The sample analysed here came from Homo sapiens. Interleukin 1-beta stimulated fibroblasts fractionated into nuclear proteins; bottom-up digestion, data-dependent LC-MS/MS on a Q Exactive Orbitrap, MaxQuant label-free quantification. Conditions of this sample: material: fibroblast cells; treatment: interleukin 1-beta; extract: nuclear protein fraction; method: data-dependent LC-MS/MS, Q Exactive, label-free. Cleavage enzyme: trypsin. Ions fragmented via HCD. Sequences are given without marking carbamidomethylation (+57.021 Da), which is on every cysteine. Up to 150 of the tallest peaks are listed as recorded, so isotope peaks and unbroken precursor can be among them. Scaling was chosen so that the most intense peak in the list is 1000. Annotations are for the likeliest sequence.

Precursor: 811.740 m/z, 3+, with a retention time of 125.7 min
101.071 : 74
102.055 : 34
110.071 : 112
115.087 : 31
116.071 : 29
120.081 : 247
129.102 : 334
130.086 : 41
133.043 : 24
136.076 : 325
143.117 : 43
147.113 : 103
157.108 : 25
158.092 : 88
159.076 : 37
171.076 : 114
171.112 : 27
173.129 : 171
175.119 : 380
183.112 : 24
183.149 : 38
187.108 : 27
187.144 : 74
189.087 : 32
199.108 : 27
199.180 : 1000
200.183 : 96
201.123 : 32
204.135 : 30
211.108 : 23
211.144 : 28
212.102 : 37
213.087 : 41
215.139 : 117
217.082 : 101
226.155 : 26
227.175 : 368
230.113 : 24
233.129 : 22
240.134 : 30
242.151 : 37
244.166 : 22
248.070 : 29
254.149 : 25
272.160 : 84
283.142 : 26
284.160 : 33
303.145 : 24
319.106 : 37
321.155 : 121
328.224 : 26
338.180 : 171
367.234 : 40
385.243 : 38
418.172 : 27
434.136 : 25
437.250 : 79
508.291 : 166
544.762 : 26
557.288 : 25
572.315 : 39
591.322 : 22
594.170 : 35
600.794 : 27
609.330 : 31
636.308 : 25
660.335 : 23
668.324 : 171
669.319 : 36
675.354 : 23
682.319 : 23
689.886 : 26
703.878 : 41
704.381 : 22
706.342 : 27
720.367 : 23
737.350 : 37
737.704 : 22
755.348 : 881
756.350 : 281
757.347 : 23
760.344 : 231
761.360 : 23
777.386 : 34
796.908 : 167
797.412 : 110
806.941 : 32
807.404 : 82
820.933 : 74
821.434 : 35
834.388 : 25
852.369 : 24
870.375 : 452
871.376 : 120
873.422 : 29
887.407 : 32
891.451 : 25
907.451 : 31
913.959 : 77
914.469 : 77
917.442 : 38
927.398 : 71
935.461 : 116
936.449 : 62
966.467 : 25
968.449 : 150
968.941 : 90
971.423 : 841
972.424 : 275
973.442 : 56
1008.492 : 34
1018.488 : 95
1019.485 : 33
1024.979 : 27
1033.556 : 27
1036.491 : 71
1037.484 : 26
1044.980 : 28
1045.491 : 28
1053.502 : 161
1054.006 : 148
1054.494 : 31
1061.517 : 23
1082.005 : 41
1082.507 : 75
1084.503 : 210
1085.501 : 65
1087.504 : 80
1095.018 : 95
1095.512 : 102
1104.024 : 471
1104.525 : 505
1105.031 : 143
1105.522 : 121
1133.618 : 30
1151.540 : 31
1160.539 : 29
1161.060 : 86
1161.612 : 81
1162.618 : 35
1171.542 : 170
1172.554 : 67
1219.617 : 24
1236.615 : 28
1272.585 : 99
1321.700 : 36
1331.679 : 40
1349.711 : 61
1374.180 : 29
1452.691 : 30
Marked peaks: {"175.119": "y1", "338.180": "y2", "437.250": "y3", "508.291": "y4", "668.324": "y5", "755.348": "y6", "870.375": "y7", "971.423": "y8", "1084.503": "y9", "1171.542": "y10", "1272.585": "y11", "968.449": "y16 2+", "1024.979": "y17 2+", "1053.502": "y18 2+", "1104.024": "y19 2+", "227.175": "b2", "328.224": "b3", "385.243": "b4", "1033.556": "b9", "1161.612": "b10", "1349.711": "b12", "675.354": "b12 2+", "157.108": "y1-H2O", "158.092": "y1-NH3", "321.155": "y2-NH3", "737.350": "y6-H2O", "852.369": "y7-H2O", "1044.980": "y18-NH3 2+", "1095.018": "y19-H2O 2+", "1151.540": "y20-H2O 2+", "367.234": "b4-H2O", "572.315": "b10-H2O 2+", "1331.679": "b12-H2O", "199.180": "a2", "143.117": "int GL-CO", "159.076": "int TG", "171.076": "int TS-H2O", "171.112": "int GL", "173.129": "int SI-CO", "183.112": "int SI-H2O", "187.144": "int LT-CO", "189.087": "int TS", "201.123": "int SI", "212.102": "int TQ-H2O", "215.139": "int LT", "217.082": "int DT", "230.113": "int TQ", "248.070": "int SC", "254.149": "int LTG-H2O", "272.160": "int LTG", "319.106": "int SCA", "418.172": "int SCAV", "434.136": "int DSCA", "101.071": "imm Q", "133.043": "imm C(cam)", "136.076": "imm Y", "200.183": "a2 iso1", "756.350": "y6 iso1", "757.347": "y6 iso2", "871.376": "y7 iso1", "972.424": "y8 iso1", "1054.006": "y18 2+ iso1", "1085.501": "y9 iso1", "1095.512": "y19-H2O 2+ iso1", "1104.525": "y19 2+ iso1", "1105.031": "y19 2+ iso2", "1162.618": "b10 iso1", "1172.554": "y10 iso1"}
Sequences that fit:
1. LLTGLYRDTQTSITDSCAVYR: 0.99
Mods: only the fixed ones
Chemical formula: C104H169N29O36S
Calculated monoisotopic mass: 2432.2006 Da
Protein match: Signal recognition particle receptor subunit beta (SRPRB, Q9Y5M8)
Position in protein: 84-104
Organism: Homo sapiens
Measured neutral mass: 2432.198 Da
Order not shown by the fragments: Y6-T9